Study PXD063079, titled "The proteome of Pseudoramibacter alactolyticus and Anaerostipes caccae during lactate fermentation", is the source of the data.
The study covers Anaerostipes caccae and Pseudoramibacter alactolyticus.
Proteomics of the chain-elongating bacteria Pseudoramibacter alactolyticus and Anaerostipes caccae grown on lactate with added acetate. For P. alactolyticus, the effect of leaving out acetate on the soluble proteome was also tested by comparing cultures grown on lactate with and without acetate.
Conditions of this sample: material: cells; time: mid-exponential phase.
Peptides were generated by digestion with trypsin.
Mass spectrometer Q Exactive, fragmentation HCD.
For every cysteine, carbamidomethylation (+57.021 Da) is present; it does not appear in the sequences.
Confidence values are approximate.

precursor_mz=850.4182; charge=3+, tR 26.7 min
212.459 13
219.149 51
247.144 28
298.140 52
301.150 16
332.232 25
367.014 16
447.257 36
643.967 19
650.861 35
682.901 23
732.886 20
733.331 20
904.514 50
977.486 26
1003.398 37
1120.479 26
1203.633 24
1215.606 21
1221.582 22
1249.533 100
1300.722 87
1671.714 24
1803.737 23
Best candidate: FVADYHMANAEPAEVSIEKN(deam)GKK
ID confidence: 85%
Also possible: another sequence or form 15%
Formula: C112H173N29O37S; Explained intensity: 70%; Cleavages seen: 8 of 22; Organism: Anaerostipes caccae
Assignments:
212.459 13 unassigned
219.149 51 a2
247.144 28 b2
298.140 52 internal AEP
301.150 16 internal KN(deam)G
332.232 25 y3
367.014 16 unassigned
447.257 36 y4
643.967 19 unassigned
650.861 35 y12++
682.901 23 unassigned
732.886 20 unassigned
733.331 20 b6
904.514 50 y8
977.486 26 y18++
1003.398 37 unassigned
1120.479 26 b10
1203.633 24 unassigned
1215.606 21 unassigned
1221.582 22 unassigned
1249.533 100 b11
1300.722 87 y12
1671.714 24 unassigned
1803.737 23 unassigned